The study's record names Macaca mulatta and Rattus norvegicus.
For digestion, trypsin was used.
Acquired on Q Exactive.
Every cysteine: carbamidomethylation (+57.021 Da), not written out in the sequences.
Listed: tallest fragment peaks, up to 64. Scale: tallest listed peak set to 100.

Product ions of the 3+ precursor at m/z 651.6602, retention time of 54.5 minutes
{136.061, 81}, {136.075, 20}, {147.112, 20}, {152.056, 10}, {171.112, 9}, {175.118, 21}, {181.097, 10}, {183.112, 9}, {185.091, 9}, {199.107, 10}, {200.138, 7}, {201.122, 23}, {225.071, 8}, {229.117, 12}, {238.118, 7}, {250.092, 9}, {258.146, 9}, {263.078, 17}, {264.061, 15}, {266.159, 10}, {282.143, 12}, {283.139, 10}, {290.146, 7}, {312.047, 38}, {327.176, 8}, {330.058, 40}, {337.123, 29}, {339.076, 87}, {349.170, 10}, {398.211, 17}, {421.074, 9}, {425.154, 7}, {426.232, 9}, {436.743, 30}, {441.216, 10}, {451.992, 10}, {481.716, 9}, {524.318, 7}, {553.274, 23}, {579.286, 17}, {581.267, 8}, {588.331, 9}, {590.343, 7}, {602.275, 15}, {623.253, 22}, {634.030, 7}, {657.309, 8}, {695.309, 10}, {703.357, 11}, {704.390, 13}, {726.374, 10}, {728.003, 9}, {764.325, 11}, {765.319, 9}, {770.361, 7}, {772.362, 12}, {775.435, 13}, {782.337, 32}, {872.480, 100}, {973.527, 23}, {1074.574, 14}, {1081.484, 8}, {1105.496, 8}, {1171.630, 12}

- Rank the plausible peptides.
  1. HKDAENSPTTPANLKSDK | 0.99

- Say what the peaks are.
  147.112 y1, 266.159 b2, 283.139 internal-PAN, 349.170 y3, 436.743 y8^2, 481.716 b9-H2O^2, 524.318 internal-PANLK, 553.274 a5, 581.267 b5, 590.343 y5, 695.309 b6, 704.390 y6, 764.325 b7-H2O, 765.319 b7-NH3, 775.435 y7, 782.337 b7, 872.480 y8, 973.527 y9, 1074.574 y10, 1081.484 b10, 1171.630 y11